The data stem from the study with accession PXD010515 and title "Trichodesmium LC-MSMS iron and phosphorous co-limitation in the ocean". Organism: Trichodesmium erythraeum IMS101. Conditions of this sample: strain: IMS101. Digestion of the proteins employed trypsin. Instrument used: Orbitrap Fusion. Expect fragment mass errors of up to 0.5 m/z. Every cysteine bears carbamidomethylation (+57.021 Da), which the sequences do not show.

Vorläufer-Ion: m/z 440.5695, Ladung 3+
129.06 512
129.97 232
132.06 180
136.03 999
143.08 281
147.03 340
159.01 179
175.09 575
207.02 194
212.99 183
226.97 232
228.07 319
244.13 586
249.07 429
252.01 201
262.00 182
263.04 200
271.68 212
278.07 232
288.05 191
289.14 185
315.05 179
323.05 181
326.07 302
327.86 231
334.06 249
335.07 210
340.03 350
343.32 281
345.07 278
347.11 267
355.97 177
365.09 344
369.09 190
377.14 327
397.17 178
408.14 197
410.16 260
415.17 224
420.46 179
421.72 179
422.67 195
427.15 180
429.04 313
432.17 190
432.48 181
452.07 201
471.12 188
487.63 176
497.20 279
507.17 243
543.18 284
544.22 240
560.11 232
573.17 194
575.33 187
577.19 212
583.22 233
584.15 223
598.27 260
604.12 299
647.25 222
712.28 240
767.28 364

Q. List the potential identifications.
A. AYDPIISQSGIR
Confidence: 98%

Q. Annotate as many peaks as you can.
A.
* 136.03 = imm(Y)
* 175.09 = y1
* 207.02 = a2
* 288.05 = y2
* 345.07 = y3
* 432.17 = y4
* 560.11 = b5 or y5
* 647.25 = y6

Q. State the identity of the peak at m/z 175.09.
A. The peak at m/z 175.09 is assigned to y1, which represents the last residue (R), charge 1+.